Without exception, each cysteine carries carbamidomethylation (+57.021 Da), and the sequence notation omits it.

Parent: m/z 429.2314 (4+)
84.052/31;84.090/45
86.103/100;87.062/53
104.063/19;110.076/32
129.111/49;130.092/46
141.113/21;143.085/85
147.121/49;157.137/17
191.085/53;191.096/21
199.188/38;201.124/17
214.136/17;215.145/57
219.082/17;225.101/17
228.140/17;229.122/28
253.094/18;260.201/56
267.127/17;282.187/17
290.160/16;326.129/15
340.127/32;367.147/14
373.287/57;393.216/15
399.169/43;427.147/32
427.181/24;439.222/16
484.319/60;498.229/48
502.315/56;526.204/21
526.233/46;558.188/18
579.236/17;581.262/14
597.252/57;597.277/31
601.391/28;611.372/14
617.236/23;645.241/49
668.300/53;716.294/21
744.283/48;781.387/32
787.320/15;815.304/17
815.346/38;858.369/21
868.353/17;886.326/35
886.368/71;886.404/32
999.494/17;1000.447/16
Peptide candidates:
1. SMSSDHVAALNVELLK [99%]
Chemical formula: C73H124N20O25S
Theoretical neutral mass: 1712.8767 Da
Error: +11.5 ppm
Share of listed intensity explained: 34%
Bonds covered: 10 of 15
Stretches of unproven order: S1-M2, S3-H6, L15-K16
What each peak is:
- b9, 886.368
- y4-H2O, 484.319
- y3, 373.287
- y2, 260.201
- y4, 502.315
- a2, 191.085
- b6, 645.241
- b7, 744.283
- y1-NH3, 130.092
- b8-H2O++, 399.169
- b8, 815.346
- int. SDH, 340.127
- y5, 601.391
- a6, 617.236
- b10, 999.494
- b2, 219.082
- b9-H2O, 868.353

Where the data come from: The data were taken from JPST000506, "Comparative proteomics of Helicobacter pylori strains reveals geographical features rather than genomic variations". Recorded for this sample: organism: Helicobacter pylori. The protease here was trypsin.